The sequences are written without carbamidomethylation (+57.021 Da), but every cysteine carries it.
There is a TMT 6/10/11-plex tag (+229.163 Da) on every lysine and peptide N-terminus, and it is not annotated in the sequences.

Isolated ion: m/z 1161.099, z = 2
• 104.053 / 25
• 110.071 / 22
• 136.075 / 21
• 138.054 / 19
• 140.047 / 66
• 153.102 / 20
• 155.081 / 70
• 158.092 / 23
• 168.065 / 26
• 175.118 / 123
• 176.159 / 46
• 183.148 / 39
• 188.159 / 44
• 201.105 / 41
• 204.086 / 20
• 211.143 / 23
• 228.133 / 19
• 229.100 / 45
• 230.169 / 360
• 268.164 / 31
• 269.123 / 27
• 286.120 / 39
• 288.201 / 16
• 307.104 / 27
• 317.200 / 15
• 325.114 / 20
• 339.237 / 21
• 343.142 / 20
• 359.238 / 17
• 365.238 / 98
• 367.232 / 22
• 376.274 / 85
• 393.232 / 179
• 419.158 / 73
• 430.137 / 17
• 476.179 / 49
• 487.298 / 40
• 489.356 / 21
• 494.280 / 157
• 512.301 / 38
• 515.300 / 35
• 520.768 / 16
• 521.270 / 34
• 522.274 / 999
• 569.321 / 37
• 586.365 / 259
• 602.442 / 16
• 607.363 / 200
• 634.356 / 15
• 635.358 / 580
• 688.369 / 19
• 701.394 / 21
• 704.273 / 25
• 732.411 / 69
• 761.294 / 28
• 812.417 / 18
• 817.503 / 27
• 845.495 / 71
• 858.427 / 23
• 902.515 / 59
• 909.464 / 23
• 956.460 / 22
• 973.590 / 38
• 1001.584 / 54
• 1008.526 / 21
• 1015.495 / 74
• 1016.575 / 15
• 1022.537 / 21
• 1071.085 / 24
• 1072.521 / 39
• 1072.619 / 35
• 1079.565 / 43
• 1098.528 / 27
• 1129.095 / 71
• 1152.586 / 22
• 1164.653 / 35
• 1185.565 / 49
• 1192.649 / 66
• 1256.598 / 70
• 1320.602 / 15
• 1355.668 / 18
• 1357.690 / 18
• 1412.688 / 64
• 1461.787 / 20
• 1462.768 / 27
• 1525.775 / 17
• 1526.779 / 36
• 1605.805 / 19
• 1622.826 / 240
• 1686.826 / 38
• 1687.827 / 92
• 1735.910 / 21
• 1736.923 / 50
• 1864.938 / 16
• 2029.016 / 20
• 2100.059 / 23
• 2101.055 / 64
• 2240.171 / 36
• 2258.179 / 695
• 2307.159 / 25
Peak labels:
ion	m/z
y1+ +R	175.12
y2+ +L	288.20
y3+ +A	359.24
y4+ +Q	487.30
y5+ +V	586.37
y6+ +D	701.39
y9+ +GPC	1015.50
y12+ +ASM(ox)	1320.60
y16+	1686.83
b1+ +Y	393.23
b2+ +E	522.27
b3+ +I	635.36
b4+ +P	732.41
b5+ +I	845.50
b6+ +G	902.52
b7+ +V	1001.58
b8+ +A	1072.62
y1-NH3+	158.09
y10-CH4SO+	1098.53
y11-CH4SO+	1185.57
y12-CH4SO+	1256.60
y13-CH4SO+	1355.67
y14-CH4SO+	1412.69
y15-CH4SO+	1525.78
y16-CH4SO+	1622.83
y17-CH4SO+	1735.91
y18-NH3++	956.46
a1+	365.24
a2+	494.28
a3+	607.36
a5+	817.50
a7+	973.59
prec-CH4SO++	1129.10
prec-NH3++	1152.59
internal GP	155.08
internal IP-CO	183.15
internal IP	211.14
internal VQ	228.13
internal PIG	268.16
internal PIGV	367.23
internal GPCD	430.14
immonium M	104.05
immonium Y	136.08
intact tag	230.17
Interpretation: YEIPIGVASM(ox)GPCDVQALR
Confidence: 0.99
Mods: oxidation on M10
Bond coverage: 15 of 18
Measured neutral mass: 2320.183 Da
Stretches of unproven order: S9-M10, G11-C13

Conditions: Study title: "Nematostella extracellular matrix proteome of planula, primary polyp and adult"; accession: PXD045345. The sample under study is from Nematostella vectensis. Recorded for this sample: material: decellularized mesoglea (extracellular matrix). Proteins were subjected to digestion with trypsin. Mass spectrometer used: Q Exactive.